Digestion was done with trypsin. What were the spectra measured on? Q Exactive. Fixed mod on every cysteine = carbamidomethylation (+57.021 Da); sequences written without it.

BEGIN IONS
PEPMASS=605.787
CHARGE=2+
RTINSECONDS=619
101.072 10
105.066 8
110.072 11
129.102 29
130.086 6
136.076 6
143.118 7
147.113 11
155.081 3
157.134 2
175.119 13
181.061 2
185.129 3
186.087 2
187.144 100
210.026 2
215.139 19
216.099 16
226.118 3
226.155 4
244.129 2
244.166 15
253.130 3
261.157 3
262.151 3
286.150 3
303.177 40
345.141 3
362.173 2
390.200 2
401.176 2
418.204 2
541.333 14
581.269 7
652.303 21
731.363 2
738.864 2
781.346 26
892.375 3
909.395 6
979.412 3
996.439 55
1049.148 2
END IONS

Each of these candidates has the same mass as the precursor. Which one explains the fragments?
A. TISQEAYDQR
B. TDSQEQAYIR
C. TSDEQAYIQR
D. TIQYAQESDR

Choice A (TISQEAYDQR).

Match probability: 99%
Identified fragments: 101.072 is Q immonium, 136.076 is Y immonium, 175.119 is y1+, 187.144 is a2+, 215.139 is b2+, 216.099 is SQ internal, 286.150 is y2-NH3+, 303.177 is y2+, 345.141 is SQE internal, 401.176 is y3-NH3+, 418.204 is y3+, 581.269 is y4+, 652.303 is y5+, 781.346 is y6+, 892.375 is y7-NH3+, 979.412 is y8-NH3+, 996.439 is y8+